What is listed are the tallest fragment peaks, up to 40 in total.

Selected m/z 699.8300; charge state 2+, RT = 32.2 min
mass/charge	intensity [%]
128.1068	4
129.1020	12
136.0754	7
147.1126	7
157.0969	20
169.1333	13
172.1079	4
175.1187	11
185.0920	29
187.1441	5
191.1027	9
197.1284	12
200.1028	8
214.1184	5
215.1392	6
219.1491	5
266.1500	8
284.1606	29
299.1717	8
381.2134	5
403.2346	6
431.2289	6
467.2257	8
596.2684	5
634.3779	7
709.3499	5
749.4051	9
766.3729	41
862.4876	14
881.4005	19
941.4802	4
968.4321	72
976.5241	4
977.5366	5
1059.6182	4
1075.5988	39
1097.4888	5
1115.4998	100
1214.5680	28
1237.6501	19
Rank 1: SPVFSDGIEYER
Certainty: 99%
Mods: none; Calculated monoisotopic mass: 1397.6463 Da; Precursor mass error: -0.6 ppm; Protein's organism: Flavobacterium johnsoniae; Precursor neutral mass: 1397.645 Da; Specificity: one end was not made by the enzyme; Order not fixed by the main ion series: S1-P2, Y10-E11
Identified fragments: [(175.12, "y1"), (467.23, "y3"), (596.27, "y4"), (709.35, "y5"), (766.37, "y6"), (881.40, "y7"), (968.43, "y8"), (1115.50, "y9"), (1214.57, "y10"), (185.09, "b2"), (284.16, "b3"), (431.23, "b4"), (1097.49, "y9-H2O"), (266.15, "b3-H2O"), (157.10, "a2"), (403.23, "a4"), (169.13, "int PV-CO"), (197.13, "int PV"), (136.08, "imm(Y)")]

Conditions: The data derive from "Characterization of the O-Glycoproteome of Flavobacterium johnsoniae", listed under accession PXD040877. Sample source (organism): Flavobacterium johnsoniae UW101. Sample conditions: strain: UW101; extract: SDS-PAGE gel bands, trypsin digest. The digesting enzyme was trypsin. Spectra were acquired on Orbitrap Fusion Lumos.